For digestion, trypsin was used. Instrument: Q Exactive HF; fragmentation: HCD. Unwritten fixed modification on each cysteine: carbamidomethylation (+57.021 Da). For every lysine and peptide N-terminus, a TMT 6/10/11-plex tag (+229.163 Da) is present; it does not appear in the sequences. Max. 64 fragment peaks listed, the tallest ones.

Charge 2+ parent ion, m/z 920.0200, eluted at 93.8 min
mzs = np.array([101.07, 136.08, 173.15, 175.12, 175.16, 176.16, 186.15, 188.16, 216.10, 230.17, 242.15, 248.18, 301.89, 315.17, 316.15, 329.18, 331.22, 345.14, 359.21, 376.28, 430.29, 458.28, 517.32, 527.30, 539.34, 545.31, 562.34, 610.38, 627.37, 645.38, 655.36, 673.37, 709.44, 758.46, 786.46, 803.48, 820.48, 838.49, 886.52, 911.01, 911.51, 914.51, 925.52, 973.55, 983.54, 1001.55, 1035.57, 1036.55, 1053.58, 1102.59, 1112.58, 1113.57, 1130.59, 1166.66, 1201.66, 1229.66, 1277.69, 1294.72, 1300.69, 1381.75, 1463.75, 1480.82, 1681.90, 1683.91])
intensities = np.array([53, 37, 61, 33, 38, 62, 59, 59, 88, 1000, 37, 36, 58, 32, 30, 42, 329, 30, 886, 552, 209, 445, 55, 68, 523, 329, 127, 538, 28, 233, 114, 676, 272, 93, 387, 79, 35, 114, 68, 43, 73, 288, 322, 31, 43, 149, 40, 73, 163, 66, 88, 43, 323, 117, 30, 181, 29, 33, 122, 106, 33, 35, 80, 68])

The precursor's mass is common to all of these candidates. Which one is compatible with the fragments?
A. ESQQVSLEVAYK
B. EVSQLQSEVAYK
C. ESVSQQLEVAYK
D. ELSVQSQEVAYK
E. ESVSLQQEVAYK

B.

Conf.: confident
Fragment annotation: 101.07 is immonium Q, 136.08 is immonium Y, 216.10 is internal SQ, 230.17 is whole tag, 242.15 is internal QL, 315.17 is internal VSQ, 316.15 is internal SEV, 329.18 is internal SQL, 331.22 is a1, 345.14 is internal QSE, 359.21 is b1, 376.28 is y1, 430.29 is a2, 458.28 is b2, 517.32 is a3, 539.34 is y2, 545.31 is b3, 610.38 is y3, 645.38 is a4, 655.36 is b4-H2O, 673.37 is b4, 709.44 is y4, 758.46 is a5, 786.46 is b5, 820.48 is y5-H2O, 838.49 is y5, 886.52 is a6, 911.01 is p-H2O²⁺, 911.51 is p-NH3²⁺, 914.51 is b6, 925.52 is y6, 973.55 is a7, 983.54 is b7-H2O, 1001.55 is b7, 1035.57 is y7-H2O, 1036.55 is y7-NH3, 1053.58 is y7, 1102.59 is a8, 1112.58 is b8-H2O, 1113.57 is b8-NH3, 1130.59 is b8, 1166.66 is y8, 1201.66 is a9, 1229.66 is b9, 1277.69 is y9-NH3, 1294.72 is y9, 1300.69 is b10, 1381.75 is y10, 1463.75 is b11, 1480.82 is y11